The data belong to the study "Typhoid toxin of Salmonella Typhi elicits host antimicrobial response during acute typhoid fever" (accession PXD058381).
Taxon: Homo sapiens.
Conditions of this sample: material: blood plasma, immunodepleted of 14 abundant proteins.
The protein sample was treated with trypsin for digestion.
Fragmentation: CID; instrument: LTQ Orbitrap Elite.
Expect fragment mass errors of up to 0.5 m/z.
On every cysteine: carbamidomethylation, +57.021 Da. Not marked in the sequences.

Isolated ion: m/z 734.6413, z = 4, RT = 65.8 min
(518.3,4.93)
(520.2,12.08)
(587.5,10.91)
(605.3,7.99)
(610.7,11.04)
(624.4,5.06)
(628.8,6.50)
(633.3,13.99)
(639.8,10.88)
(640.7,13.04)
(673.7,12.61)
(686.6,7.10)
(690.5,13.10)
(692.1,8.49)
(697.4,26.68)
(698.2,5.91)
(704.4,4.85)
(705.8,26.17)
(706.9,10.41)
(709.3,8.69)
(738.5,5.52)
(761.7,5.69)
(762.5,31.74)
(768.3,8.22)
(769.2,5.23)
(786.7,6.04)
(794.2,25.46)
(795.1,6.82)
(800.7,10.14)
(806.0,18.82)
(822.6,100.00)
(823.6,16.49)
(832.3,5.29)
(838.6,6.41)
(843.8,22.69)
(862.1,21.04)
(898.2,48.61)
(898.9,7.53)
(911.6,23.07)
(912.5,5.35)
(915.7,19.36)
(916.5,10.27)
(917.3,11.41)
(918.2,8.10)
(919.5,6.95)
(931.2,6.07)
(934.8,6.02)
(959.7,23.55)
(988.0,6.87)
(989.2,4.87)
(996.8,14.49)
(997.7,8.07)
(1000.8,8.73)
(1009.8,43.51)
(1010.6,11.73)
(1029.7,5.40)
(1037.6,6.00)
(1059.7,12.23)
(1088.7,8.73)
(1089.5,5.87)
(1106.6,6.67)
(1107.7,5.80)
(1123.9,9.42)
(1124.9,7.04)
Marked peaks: y6 at 690.5 | y9 at 1029.7 | y14^2 at 794.2 | y15^2 at 822.6 | y16^2 at 915.7 | y17^3 at 639.8 | y18^2 at 1009.8 | y21^3 at 768.3 | y22^3 at 806.0 | y24^3 at 898.2 | b4 at 520.2 | b5 at 633.3 | y4-H2O at 518.3
Top candidate: DKYILQGVTSWGLGCARPNKPGVYVR isolated at M+1
Confidence: 60%
Could also be: DKYILQGVTSWGLGCARPN(+0.98)KPGVYVR (15%); DKYILQ(+0.98)GVTSWGLGCARPNKPGVYVR (10%); something unlisted (15%)
Protein: Plasminogen (PLG, P00747) | Protein's organism: Homo sapiens | Observed mass: 2934.536 Da (M+1 peak)